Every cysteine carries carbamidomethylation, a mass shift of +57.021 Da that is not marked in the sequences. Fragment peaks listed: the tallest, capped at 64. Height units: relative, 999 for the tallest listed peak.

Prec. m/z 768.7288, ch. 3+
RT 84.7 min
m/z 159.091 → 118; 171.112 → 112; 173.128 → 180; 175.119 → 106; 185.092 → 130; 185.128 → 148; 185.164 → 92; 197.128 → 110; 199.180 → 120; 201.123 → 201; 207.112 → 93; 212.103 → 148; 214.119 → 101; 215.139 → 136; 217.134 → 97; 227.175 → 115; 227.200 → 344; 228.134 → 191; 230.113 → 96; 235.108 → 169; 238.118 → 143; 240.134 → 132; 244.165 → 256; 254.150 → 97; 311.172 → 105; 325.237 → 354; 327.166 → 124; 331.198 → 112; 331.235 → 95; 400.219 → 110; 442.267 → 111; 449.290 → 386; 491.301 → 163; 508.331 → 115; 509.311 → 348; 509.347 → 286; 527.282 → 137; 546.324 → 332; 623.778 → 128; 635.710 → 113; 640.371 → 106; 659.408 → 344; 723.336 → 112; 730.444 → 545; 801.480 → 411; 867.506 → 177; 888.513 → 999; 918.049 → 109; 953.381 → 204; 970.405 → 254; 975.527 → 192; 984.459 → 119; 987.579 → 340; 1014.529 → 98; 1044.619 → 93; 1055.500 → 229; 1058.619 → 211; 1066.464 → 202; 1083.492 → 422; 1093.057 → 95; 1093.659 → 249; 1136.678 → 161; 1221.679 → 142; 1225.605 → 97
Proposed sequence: YSFLCGNAGIYAVSAAISQALK
Est. probability: 0.90
Lower-ranked matches: n/a
Chemical formula: C104H162N26O31S
Explained intensity: 42%
Cleavages seen: 10 of 21
Protein: LanC-like protein 3 homolog (CG2061, Q9Y0Y7)
Protein's organism: Drosophila melanogaster
Neutral mass: 2303.165 Da
Order not shown by the fragments: Y1-G9, S18-Q19, A20-K22
Matched peaks:
m/z 159.091 → 118 "?"; 171.112 → 112 "?"; 173.128 → 180 "?"; 175.119 → 106 "?"; 185.092 → 130 "?"; 185.128 → 148 "?"; 185.164 → 92 "?"; 197.128 → 110 "?"; 199.180 → 120 "?"; 201.123 → 201 "?"; 207.112 → 93 "?"; 212.103 → 148 "internal SAA-H2O"; 214.119 → 101 "?"; 215.139 → 136 "?"; 217.134 → 97 "?"; 227.175 → 115 "?"; 227.200 → 344 "?"; 228.134 → 191 "?"; 230.113 → 96 "internal SAA"; 235.108 → 169 "?"; 238.118 → 143 "?"; 240.134 → 132 "?"; 244.165 → 256 "?"; 254.150 → 97 "?"; 311.172 → 105 "?"; 325.237 → 354 "?"; 327.166 → 124 "?"; 331.198 → 112 "?"; 331.235 → 95 "y_3+"; 400.219 → 110 "internal AISQ"; 442.267 → 111 "y_4-NH3+"; 449.290 → 386 "?"; 491.301 → 163 "?"; 508.331 → 115 "?"; 509.311 → 348 "?"; 509.347 → 286 "?"; 527.282 → 137 "?"; 546.324 → 332 "y_5+"; 623.778 → 128 "?"; 635.710 → 113 "?"; 640.371 → 106 "?"; 659.408 → 344 "y_6+"; 723.336 → 112 "?"; 730.444 → 545 "y_7+"; 801.480 → 411 "y_8+"; 867.506 → 177 "?"; 888.513 → 999 "y_9+"; 918.049 → 109 "?"; 953.381 → 204 "b_9-NH3+"; 970.405 → 254 "b_9+"; 975.527 → 192 "?"; 984.459 → 119 "?"; 987.579 → 340 "y_10+"; 1014.529 → 98 "?"; 1044.619 → 93 "?"; 1055.500 → 229 "a_10+"; 1058.619 → 211 "y_11+"; 1066.464 → 202 "b_10-NH3+"; 1083.492 → 422 "b_10+"; 1093.057 → 95 "?"; 1093.659 → 249 "?"; 1136.678 → 161 "?"; 1221.679 → 142 "y_12+"; 1225.605 → 97 "?"

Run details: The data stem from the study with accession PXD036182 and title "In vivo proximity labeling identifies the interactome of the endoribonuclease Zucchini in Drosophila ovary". The biological source of the sample is Drosophila melanogaster. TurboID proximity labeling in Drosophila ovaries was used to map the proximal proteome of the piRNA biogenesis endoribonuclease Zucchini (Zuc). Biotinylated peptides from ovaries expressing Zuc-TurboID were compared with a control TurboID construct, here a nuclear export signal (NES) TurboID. The sample: material: ovary; genotype: transgenic Zucchini-TurboID; treatment: bait: Zucchini-TurboID; extract: streptavidin-enriched biotinylated peptides. Protease used: trypsin. Fragment spectra were generated by HCD and measured on Orbitrap Eclipse.